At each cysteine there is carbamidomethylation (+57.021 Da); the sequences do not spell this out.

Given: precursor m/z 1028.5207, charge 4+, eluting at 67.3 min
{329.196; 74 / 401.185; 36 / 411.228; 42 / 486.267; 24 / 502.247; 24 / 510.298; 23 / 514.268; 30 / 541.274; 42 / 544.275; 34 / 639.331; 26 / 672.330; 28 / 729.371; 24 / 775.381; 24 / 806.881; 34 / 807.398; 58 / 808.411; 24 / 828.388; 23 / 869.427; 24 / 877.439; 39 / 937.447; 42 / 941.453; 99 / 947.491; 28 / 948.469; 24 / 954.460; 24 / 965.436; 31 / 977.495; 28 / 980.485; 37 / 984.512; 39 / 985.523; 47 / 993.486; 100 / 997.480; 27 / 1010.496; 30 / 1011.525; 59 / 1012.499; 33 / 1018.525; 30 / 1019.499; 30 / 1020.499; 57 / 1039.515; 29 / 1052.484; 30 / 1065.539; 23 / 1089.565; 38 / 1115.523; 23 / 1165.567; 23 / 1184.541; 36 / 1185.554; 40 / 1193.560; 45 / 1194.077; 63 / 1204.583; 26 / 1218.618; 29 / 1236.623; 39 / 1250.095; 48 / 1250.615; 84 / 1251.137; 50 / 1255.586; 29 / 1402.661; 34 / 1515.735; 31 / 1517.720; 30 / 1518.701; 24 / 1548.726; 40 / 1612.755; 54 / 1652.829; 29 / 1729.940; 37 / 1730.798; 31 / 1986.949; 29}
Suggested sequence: AFITHGGANGIYEAIYHGIPM[Oxidation]VGIPLFADQPDNIAHM[Oxidation]K
Match confidence: 0.90
Other possibilities: none
Calculated monoisotopic mass: 4110.0132 Da; Precursor mass error: +9.8 ppm; Share of listed intensity explained: 39%; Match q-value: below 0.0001; Source protein: UDP-glucuronosyltransferase 2B7 (UGT2B7, P16662); Protein positions: 370-407; Precursor neutral mass: 4110.054 Da
Peaks accounted for: y4 at 502.247, internal PM[Oxidation]VGI at 514.268, internal PLFAD at 544.275, internal PLFADQ at 672.330, y6 at 729.371, y14^2 at 806.881, b9 at 869.427, y8-CH4SO at 877.439, y8 at 941.453, b19^2 at 993.486, a11 at 1011.525, parent-CH4SO^4 at 1012.499, b11 at 1039.515, y9-NH3 at 1052.484, b21^2 at 1115.523, y10 at 1184.541, b12-NH3 at 1185.554, b23^2 at 1193.560, b24^2 at 1250.095, y11 at 1255.586, b14 at 1402.661, b15 at 1515.735, y14 at 1612.755

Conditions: The origin of the sample is Homo sapiens. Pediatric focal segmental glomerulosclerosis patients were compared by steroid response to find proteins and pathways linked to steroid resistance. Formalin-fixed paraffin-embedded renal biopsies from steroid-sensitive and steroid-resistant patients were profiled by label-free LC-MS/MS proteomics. Sample details: material: kidney biopsy, formalin-fixed paraffin-embedded; clinical group: focal segmental glomerulosclerosis (children). enzyme=trypsin. Instrument used: Q Exactive HF. Fragmentation used: HCD.